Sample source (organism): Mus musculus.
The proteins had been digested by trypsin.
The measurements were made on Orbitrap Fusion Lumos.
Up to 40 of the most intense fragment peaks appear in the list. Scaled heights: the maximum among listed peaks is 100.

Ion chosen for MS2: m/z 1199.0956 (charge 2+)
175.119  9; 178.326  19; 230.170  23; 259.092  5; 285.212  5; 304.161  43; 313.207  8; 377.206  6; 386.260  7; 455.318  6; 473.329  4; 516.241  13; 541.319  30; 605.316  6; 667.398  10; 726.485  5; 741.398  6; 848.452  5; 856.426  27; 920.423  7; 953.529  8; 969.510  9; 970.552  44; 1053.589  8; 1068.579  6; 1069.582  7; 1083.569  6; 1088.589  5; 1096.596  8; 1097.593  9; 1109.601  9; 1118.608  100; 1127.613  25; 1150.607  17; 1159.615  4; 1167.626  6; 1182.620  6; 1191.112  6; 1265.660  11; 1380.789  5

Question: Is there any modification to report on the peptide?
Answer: Yes. Reportable: a TMT 6/10/11-plex tag on the N-terminus, oxidation on M1, phosphorylation on T10 and a TMT 6/10/11-plex tag on K12.

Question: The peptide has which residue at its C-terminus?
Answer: Arginine (R).

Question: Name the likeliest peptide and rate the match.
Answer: (tmt)-M(ox)LDAEDIVNT(ph)PK(tmt)PDER
Conf.: very strong

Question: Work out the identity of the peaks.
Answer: y1+ 175.119, y2+ 304.161, y4+ 516.241, y6+ 970.552, b1+ 377.206, b3+ 605.316, b6+ 920.423, y6-NH3+ 953.529, y7-H3PO4+ 1053.589, y8-H3PO4+ 1167.626, b3-CH4SO+ 541.319, b5-CH4SO+ 741.398, b6-CH4SO+ 856.426, b7-CH4SO+ 969.510, b8-CH4SO+ 1068.579, b9-CH4SO+ 1182.620, int(PK(tmt)PD) 667.398, intact tag 230.170, b8-CH4SO+ 13C 1069.582

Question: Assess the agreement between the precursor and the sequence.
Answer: With a calculated m/z of 1199.0923, the error comes to +2.8 ppm.

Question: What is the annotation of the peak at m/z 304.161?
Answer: Ion y2+ is the peak at m/z 304.161: the last 2 residues (ER), charge 1+.

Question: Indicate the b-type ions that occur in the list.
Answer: b1, b3 and b6.

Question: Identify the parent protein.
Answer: Alpha-actinin-2 (Actn2, Q9JI91), residues 228 to 243.